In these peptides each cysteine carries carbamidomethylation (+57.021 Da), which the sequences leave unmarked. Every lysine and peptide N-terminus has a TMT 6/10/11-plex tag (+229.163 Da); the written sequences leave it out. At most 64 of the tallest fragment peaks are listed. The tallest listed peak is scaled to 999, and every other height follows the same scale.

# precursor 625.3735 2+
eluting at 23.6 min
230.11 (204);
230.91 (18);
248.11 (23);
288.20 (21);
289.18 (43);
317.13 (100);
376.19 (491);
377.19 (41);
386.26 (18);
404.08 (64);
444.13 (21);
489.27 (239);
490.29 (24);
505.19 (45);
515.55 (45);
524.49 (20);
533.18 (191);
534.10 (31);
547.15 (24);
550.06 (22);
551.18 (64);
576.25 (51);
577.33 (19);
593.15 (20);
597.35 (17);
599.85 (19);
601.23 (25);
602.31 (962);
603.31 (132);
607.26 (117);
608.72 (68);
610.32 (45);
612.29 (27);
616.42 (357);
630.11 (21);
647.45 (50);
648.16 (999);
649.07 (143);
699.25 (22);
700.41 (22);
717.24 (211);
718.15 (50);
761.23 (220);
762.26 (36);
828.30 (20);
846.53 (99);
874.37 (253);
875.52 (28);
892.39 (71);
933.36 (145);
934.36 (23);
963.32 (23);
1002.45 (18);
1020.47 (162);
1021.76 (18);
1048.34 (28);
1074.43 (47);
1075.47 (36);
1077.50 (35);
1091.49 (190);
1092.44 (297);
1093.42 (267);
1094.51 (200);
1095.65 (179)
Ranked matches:
* SSEDILK, 0.65
* SSEDIIK, 0.35
Measured neutral mass: 1248.732 Da
Fragment assignments, taking the likeliest candidate: 289.18 a1 | 317.13 b1 | 376.19 y1 | 377.19 y1 iso1 | 404.08 b2 | 489.27 y2 | 490.29 y2 iso1 | 505.19 a3 | 533.18 b3 | 534.10 b3 iso1 | 602.31 y3 | 603.31 y3 iso1 | 616.42 parent-H2O^2+ | 630.11 b4-H2O | 648.16 b4 | 649.07 b4 iso1 | 717.24 y4 | 718.15 y4 iso1 | 761.23 b5 | 762.26 b5 iso1 | 828.30 y5-H2O | 846.53 y5 | 874.37 b6 | 875.52 b6 iso1 | 933.36 y6 | 934.36 y6 iso1

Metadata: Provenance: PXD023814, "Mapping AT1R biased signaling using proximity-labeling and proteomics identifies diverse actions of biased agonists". The sample is from Homo sapiens. Experimental condition: material: cells (streptavidin-enriched proximity-labeled proteins); genotype: doxycycline-inducible AT1R-APEX overexpression; extract: biotin-streptavidin enrichment; method: TMT multiplexed labeling, Orbitrap. The sample was digested using trypsin. Fragmentation by CID. MS2 resolution: low (0.5 m/z tolerance).